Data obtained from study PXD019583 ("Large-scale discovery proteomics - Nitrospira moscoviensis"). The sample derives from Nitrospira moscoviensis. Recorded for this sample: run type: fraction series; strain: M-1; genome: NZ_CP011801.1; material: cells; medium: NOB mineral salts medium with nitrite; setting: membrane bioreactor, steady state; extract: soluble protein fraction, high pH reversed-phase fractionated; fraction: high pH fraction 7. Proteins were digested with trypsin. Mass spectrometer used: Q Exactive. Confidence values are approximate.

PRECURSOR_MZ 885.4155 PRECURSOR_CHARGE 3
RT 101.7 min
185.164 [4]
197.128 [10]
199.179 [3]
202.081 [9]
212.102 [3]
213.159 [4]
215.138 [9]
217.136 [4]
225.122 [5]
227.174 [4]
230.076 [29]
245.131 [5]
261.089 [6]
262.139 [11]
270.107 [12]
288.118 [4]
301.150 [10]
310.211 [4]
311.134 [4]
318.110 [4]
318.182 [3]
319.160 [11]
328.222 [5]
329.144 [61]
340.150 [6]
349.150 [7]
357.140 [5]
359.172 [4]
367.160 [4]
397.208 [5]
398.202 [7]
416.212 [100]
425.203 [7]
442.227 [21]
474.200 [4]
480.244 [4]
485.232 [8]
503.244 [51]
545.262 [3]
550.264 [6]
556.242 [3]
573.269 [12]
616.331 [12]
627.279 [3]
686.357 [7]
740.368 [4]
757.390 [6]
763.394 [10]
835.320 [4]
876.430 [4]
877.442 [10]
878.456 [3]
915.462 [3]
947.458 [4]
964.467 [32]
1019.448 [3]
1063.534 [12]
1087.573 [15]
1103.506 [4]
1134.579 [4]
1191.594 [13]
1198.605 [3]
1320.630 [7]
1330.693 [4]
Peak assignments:
y2 262.14
y3 319.16
y4 416.21
y5 503.24
y6 616.33
y7 763.39
y8 877.44
y9 964.47
y10 1063.53
y11 1134.58
y12 1191.59
y13 1320.63
b2 230.08
b3 329.14
b4 442.23
b5 573.27
b6 686.36
b7 757.39
y4-H2O 398.20
y5-H2O 485.23
b3-H2O 311.13
b4-NH3 425.20
b5-NH3 556.24
b7-NH3 740.37
a2 202.08
a3 301.15
int VL-CO 185.16
int VL 213.16
int LM-CO 217.14
int LM 245.13
int ME 261.09
int PGD 270.11
int GME 318.11
int SNF 349.15
int SPGD 357.14
Best match: NDVLMLASSGTGGMEGAVSNFLSPGDK (prob. 99%)
Mods: none
Calculated mass: 2653.2364 Da
Matched intensity: 79%
Bonds covered: 18 of 26
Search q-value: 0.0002
From protein: Serine-glyoxylate transaminase (sgaA, A0A0K2GGS4)
Observed mass: 2653.225 Da